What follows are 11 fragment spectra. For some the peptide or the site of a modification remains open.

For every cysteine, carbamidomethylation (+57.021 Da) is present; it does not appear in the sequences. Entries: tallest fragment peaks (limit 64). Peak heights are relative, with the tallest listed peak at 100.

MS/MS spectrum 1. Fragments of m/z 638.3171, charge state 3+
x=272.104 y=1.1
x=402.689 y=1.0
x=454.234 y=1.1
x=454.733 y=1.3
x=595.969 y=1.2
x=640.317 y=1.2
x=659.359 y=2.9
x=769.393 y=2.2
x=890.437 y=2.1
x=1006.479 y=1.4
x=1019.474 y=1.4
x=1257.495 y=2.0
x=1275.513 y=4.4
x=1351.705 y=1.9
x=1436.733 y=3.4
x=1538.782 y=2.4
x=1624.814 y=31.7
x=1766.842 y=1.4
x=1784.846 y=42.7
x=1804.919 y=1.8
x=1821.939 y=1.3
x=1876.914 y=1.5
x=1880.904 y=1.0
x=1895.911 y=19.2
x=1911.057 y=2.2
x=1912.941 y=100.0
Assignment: KCSTSSLLEACTFRRP, probability 0.90
Modified residues: only the fixed ones
Explained intensity: 82%
Residues the ladder does not order: S5-E9, A10-P16
Peak identities:
| m/z | ion |
|---|---|
| 272.104 | b2-17 |
| 454.234 | y7^2+ |
| 454.733 | y7^2+ M+1 |
| 659.359 | y5-17 |
| 769.393 | y13^2+ |
| 890.437 | y7-17 |
| 1006.479 | b9 |
| 1019.474 | y8-17 |
| 1436.733 | y12 |
| 1624.814 | y14 |
| 1766.842 | y15-18 |
| 1784.846 | y15 |
| 1912.941 | precursor |

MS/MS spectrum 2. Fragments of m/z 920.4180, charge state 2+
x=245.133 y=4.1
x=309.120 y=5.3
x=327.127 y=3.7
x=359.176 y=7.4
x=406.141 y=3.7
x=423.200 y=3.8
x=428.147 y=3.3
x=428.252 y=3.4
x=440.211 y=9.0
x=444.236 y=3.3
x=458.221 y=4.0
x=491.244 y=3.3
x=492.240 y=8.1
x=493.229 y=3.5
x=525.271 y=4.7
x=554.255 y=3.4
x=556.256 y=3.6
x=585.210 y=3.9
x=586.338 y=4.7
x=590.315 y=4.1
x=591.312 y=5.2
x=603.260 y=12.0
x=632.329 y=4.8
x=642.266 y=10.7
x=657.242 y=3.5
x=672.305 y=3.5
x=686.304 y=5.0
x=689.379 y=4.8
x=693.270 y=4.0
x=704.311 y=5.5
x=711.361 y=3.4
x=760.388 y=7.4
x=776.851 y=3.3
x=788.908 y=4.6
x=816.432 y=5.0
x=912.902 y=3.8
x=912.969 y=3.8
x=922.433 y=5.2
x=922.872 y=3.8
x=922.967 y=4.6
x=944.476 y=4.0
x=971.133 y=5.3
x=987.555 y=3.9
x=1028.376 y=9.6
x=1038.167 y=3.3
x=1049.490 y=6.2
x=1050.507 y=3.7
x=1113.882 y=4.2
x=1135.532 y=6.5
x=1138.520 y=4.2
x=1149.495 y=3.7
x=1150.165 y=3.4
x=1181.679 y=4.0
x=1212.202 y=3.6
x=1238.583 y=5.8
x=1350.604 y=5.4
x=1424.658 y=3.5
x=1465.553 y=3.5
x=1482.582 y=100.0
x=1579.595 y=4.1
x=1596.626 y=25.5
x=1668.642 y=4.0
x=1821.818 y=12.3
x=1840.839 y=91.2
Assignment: MGVEWTSCAEVVSQEK, probability 0.90
Modified residues: only the fixed ones
Explained intensity: 9%
Residues the ladder does not order: M1-V3, E4-W5, C8-E10, S13-K16
Peak identities:
| m/z | ion |
|---|---|
| 491.244 | y4 |
| 590.315 | y5 |
| 603.260 | b5 |
| 686.304 | b6-18 |
| 689.379 | y6 |
| 704.311 | b6 |
| 776.851 | y13^2+ |
| 1049.490 | y9 |

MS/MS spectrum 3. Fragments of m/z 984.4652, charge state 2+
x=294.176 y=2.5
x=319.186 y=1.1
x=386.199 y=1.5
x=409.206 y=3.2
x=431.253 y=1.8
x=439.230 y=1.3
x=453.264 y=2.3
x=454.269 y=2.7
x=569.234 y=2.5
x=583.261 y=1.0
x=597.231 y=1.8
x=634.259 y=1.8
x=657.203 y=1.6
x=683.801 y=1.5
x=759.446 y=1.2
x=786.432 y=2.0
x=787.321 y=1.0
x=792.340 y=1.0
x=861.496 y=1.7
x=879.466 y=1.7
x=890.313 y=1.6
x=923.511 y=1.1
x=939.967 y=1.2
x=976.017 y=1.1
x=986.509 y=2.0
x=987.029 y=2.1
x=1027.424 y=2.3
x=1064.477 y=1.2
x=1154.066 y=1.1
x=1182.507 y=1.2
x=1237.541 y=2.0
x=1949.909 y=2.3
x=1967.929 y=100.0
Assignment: SLGQVSLTHPYSECDFK, probability 0.90
Modified residues: only the fixed ones
Explained intensity: 11%
Residues the ladder does not order: S1-Q4, V5-T8, P10-E13, F16-K17
Peak identities:
| m/z | ion |
|---|---|
| 294.176 | y2 |
| 386.199 | b4 |
| 409.206 | y3 |
| 569.234 | y4 |
| 786.432 | b8 |
| 923.511 | b9 |
| 1027.424 | y8-18 |
| 1182.507 | y9 |

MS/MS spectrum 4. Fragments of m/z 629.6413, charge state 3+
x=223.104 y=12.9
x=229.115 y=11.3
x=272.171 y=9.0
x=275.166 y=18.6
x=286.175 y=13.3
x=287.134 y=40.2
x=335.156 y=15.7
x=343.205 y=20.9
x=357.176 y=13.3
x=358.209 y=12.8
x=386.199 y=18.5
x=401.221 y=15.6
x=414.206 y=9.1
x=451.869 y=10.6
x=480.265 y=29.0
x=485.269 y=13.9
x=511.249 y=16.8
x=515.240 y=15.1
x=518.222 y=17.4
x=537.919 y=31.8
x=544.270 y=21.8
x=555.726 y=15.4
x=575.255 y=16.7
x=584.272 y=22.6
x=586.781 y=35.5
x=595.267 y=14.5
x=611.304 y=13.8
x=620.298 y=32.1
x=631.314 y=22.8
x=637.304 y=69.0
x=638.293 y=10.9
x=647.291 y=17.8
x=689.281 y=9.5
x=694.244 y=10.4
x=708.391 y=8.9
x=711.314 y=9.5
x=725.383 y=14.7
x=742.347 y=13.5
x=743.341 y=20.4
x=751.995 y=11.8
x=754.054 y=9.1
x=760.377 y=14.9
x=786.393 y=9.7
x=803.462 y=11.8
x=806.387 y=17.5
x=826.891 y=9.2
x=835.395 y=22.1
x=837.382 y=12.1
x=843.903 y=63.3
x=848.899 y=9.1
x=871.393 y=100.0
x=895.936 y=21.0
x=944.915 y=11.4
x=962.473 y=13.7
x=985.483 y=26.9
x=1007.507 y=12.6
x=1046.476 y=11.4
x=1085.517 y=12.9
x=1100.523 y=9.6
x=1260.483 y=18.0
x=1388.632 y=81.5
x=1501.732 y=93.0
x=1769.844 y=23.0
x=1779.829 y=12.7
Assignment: VTGQLDTSTLEMMHAPR, probability 0.99
Modified residues: none
Explained intensity: 51%
Residues the ladder does not order: V1-T2, G3-Q4, T9-L10, P16-R17
Peak identities:
| m/z | ion |
|---|---|
| 272.171 | y2 |
| 287.134 | internal-TGQ |
| 343.205 | y3 |
| 357.176 | internal-QLD |
| 358.209 | a4 |
| 386.199 | b4 |
| 480.265 | y4 |
| 586.781 | y10^2+ |
| 611.304 | y5 |
| 637.304 | y11^2+ |
| 742.347 | y6 |
| 806.387 | y14-18^2+ |
| 835.395 | y15-17^2+ |
| 843.903 | y15^2+ |
| 871.393 | y7 |
| 1085.517 | y9 |
| 1388.632 | y12 |
| 1501.732 | y13 |
| 1769.844 | y16-18 |

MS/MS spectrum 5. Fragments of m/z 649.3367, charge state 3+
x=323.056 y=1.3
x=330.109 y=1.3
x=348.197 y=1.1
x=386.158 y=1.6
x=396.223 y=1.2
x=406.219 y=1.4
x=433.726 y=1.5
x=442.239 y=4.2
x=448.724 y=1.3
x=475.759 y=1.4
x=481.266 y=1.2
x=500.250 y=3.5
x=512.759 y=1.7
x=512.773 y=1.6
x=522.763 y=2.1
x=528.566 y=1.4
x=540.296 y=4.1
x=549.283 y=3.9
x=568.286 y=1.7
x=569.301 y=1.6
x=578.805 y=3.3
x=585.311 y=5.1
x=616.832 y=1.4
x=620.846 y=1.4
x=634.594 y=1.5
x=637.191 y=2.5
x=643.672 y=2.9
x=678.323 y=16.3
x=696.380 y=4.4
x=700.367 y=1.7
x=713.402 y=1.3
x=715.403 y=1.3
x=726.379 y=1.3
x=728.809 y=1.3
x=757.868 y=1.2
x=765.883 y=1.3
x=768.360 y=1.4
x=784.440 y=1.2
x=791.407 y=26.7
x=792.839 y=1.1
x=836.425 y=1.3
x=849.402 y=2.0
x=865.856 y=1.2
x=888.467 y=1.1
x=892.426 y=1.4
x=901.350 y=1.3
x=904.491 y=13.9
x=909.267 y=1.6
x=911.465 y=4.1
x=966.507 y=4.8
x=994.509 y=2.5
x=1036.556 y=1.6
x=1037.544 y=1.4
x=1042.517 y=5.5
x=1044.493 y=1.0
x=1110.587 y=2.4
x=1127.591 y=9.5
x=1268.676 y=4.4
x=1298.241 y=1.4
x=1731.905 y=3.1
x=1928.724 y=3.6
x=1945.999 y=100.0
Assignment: RPQDAKNTMILEICTR, probability 0.90
Modified residues: only the fixed ones
Explained intensity: 65%
Residues the ladder does not order: R1-A5, N7-T8, I13-R16
Peak identities:
| m/z | ion |
|---|---|
| 512.759 | b9-18^2+ |
| 549.283 | y4 |
| 568.286 | b5 |
| 569.301 | b10-18^2+ |
| 643.672 | precursor-17^3+ |
| 678.323 | y5 |
| 696.380 | b6 |
| 791.407 | y6 |
| 904.491 | y7 |
| 911.465 | b8 |
| 1042.517 | b9 |
| 1268.676 | b11 |
| 1945.999 | precursor |

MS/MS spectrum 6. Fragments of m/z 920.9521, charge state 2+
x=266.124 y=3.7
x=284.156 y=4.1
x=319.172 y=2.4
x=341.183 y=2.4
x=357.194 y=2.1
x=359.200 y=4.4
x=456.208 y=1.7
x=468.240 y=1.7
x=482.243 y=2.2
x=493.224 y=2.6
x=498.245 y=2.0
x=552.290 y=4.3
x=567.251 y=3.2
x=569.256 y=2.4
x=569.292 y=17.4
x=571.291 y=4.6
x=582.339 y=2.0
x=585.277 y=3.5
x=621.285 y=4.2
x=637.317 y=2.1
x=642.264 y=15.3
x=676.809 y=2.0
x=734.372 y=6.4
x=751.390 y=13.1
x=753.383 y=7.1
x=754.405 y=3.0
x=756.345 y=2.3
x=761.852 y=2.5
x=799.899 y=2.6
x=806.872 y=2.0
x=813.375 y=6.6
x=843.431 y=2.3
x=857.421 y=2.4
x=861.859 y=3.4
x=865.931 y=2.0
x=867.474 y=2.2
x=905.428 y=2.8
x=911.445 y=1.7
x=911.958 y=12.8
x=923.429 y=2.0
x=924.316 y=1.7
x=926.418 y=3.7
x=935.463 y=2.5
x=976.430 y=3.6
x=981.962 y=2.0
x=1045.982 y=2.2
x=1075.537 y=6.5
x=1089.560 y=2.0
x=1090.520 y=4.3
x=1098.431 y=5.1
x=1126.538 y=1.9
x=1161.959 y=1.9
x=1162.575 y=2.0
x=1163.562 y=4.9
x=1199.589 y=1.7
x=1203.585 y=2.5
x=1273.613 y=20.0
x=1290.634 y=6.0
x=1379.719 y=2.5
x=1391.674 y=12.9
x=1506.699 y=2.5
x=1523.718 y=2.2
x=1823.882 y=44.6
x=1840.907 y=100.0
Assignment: QLMHQLPIYDQDPSR, probability 0.60
Peak identities:
| m/z | ion |
|---|---|
| 359.200 | y3 |
| 493.224 | b4-17 |
| 621.285 | b5-17 |
| 734.372 | b6-17 |
| 751.390 | b6 |
| 911.958 | precursor-18^2+ |
| 976.430 | y8-17 |
| 1090.520 | y9 |
| 1203.585 | y10 |
| 1840.907 | precursor |

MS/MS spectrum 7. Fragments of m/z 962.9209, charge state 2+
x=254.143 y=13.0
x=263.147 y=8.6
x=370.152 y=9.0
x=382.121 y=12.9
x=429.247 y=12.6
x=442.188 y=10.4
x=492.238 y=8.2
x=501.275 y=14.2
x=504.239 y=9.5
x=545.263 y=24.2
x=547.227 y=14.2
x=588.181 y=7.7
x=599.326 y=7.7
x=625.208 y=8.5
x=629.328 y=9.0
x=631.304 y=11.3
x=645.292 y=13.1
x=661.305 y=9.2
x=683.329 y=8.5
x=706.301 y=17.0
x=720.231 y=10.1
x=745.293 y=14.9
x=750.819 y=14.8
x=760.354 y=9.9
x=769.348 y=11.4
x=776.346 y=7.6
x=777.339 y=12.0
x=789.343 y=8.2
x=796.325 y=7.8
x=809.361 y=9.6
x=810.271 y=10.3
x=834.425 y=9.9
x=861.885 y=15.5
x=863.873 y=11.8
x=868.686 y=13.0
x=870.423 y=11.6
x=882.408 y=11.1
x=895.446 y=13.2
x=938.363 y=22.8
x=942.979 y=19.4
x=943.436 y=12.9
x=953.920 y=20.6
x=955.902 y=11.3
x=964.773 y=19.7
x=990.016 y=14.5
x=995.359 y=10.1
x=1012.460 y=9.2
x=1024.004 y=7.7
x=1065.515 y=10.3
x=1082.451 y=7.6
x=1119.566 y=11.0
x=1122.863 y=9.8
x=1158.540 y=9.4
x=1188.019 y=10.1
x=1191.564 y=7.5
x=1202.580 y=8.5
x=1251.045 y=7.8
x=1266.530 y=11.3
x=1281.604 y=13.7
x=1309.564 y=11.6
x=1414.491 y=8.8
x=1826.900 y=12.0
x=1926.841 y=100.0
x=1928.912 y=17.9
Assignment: AMVGSDVELSCACPEGSR, probability 0.60
Peak identities:
| m/z | ion |
|---|---|
| 545.263 | y5 |
| 776.346 | y7 |
| 789.343 | b8 |
| 861.885 | y16^2+ |
| 953.920 | precursor-18^2+ |

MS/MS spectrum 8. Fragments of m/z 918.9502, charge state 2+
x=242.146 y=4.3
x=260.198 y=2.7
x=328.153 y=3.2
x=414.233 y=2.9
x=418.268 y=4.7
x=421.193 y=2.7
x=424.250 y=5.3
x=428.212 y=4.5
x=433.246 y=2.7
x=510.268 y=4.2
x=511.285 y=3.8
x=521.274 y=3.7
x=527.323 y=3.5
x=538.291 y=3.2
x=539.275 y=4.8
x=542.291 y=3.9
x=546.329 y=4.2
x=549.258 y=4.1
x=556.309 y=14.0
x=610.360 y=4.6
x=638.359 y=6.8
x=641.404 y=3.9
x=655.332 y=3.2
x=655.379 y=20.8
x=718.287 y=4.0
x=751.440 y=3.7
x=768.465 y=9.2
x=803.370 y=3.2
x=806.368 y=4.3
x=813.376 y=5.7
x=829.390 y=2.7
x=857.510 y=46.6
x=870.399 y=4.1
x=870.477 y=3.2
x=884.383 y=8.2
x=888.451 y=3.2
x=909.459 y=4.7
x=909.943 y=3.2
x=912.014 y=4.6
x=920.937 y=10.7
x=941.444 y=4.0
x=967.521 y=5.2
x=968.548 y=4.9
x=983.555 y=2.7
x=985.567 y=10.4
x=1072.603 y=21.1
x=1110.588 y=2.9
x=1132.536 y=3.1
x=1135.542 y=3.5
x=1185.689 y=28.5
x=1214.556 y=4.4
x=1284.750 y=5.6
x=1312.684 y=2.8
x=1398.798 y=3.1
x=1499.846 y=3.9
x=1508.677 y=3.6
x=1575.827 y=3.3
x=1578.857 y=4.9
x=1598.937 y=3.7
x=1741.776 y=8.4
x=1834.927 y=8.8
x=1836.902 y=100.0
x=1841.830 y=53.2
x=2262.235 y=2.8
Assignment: KLSFFCLAGYTTESGR, probability 0.90
Modified residues: only the fixed ones
Explained intensity: 26%
Residues the ladder does not order: K1-S3, C6-L7, Y10-T11, T12-S14, G15-R16
Peak identities:
| m/z | ion |
|---|---|
| 549.258 | y5 |
| 803.370 | b14^2+ |
| 813.376 | y7 |
| 870.399 | y8 |
| 909.943 | precursor-18^2+ |
| 941.444 | y9 |
| 967.521 | b8 |
| 1214.556 | y11 |
| 1508.677 | y13 |
| 1836.902 | precursor |

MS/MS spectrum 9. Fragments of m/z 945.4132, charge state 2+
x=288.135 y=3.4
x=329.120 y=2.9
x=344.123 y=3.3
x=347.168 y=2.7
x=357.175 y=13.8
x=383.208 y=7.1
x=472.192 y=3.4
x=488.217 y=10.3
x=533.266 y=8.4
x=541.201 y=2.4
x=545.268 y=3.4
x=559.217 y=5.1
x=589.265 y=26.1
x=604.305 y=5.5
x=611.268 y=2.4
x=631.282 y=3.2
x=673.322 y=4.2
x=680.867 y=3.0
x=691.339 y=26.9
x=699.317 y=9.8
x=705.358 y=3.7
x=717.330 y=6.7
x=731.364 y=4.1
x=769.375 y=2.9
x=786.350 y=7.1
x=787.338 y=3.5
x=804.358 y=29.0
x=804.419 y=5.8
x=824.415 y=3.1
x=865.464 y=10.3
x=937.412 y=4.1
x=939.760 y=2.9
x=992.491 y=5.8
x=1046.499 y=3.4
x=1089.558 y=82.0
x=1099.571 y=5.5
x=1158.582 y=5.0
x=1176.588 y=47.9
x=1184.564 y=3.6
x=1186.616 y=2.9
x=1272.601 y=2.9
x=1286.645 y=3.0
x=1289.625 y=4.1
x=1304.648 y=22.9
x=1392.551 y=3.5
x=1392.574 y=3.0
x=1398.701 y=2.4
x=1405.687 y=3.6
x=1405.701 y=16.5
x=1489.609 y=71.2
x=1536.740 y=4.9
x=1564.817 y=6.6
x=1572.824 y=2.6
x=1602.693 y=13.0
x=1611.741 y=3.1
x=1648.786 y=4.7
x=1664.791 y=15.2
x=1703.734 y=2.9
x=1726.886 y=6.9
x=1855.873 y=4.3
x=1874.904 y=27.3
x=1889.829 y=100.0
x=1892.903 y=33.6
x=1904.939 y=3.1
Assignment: WTLPPECVENNENCK, probability 0.90
Modified residues: only the fixed ones
Explained intensity: 27%
Residues the ladder does not order: P5-K15
Peak identities:
| m/z | ion |
|---|---|
| 288.135 | b2 |
| 383.208 | b3-18 |
| 1392.551 | y11 |
| 1489.609 | y12 |
| 1602.693 | y13 |
| 1703.734 | y14 |
| 1889.829 | precursor |

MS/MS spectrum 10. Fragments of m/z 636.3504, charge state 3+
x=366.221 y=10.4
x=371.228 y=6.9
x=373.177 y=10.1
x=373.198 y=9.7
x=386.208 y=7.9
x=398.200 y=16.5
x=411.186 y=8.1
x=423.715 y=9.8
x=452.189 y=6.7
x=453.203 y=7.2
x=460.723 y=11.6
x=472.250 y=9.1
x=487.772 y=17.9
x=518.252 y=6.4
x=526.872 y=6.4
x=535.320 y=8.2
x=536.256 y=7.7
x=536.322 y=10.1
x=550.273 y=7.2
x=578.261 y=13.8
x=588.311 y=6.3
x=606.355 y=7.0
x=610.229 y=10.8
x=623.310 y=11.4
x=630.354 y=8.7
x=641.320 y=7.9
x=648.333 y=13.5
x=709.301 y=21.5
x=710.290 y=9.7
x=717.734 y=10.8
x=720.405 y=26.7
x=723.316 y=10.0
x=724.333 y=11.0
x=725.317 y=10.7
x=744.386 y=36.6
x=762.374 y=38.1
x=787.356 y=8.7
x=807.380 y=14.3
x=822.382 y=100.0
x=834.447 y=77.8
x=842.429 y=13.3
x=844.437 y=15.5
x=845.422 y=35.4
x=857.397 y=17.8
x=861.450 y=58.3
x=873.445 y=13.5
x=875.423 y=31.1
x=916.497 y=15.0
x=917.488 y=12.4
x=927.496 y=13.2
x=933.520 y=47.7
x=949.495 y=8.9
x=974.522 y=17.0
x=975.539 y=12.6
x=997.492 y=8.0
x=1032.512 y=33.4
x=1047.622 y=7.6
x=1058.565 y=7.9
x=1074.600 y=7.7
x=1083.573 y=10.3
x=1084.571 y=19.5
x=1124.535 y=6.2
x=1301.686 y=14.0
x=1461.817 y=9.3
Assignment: KEYGGLNVLVNNAAVAFK, probability 0.90
Modified residues: none
Explained intensity: 34%
Residues the ladder does not order: K1-L6, A14-K18
Peak identities:
| m/z | ion |
|---|---|
| 373.177 | b7-17^2+ |
| 487.772 | b9^2+ |
| 535.320 | y5 |
| 606.355 | y6 |
| 630.354 | y12^2+ |
| 648.333 | b6 |
| 720.405 | y7 |
| 762.374 | b7 |
| 834.447 | y8 |
| 861.450 | b8 |
| 916.497 | y9-17 |
| 933.520 | y9 |
| 974.522 | b9 |
| 1301.686 | b12 |

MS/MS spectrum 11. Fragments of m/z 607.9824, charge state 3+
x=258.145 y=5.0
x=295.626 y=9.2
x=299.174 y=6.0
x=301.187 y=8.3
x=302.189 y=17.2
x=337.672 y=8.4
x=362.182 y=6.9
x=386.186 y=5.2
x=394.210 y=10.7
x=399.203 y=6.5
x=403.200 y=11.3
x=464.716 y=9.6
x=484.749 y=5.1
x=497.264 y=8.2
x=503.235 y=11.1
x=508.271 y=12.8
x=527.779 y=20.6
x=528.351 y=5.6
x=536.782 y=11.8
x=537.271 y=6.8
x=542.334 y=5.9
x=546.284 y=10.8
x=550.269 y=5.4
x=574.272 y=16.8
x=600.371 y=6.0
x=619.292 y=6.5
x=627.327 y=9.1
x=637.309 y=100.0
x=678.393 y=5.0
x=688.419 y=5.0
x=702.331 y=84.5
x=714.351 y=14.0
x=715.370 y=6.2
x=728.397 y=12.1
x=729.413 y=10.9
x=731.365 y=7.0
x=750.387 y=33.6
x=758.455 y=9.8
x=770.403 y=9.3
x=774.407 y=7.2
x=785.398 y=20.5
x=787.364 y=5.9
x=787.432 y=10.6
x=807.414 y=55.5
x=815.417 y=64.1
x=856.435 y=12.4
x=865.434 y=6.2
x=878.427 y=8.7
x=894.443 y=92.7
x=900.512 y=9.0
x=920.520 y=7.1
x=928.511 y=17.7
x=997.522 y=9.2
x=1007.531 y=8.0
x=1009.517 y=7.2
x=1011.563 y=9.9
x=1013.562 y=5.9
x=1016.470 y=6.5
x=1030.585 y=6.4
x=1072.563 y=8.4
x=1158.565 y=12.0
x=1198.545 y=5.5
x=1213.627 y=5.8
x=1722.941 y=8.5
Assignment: IHDHAQLLSGISFNNR, probability 0.99
Modified residues: none
Explained intensity: 62%
Residues the ladder does not order: I1-H4, N14-R16
Peak identities:
| m/z | ion |
|---|---|
| 258.145 | internal-LSG |
| 399.203 | b7-18^2+ |
| 403.200 | y3 |
| 503.235 | b4 |
| 508.271 | b9^2+ |
| 527.779 | b10-18^2+ |
| 536.782 | b10^2+ |
| 550.269 | y4 |
| 574.272 | b5 |
| 619.292 | y5-18 |
| 637.309 | y5 |
| 702.331 | b6 |
| 750.387 | y6 |
| 807.414 | y7 |
| 815.417 | b7 |
| 894.443 | y8 |
| 900.512 | a8 |
| 928.511 | b8 |
| 997.522 | b9-18 |
| 1007.531 | y9 |
| 1072.563 | b10 |

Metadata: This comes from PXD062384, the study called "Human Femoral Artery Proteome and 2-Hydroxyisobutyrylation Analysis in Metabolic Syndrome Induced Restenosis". Species sampled: Homo sapiens. The study examines how metabolic syndrome relates to restenosis after stenting in peripheral arterial disease, profiling the proteome and lysine 2-hydroxyisobutyrylation (Khib) in human femoral artery tissue. Whole-proteome and Khib-modified peptide analyses were performed on restenotic vessels from patients with and without metabolic syndrome. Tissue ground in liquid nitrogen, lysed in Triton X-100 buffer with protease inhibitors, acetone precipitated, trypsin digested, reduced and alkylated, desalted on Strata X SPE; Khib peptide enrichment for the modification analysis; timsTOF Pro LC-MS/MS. Proteolytic enzyme: trypsin. Data were collected on timsTOF Pro. Charge deconvolution was applied to those fragments whose charge was readable.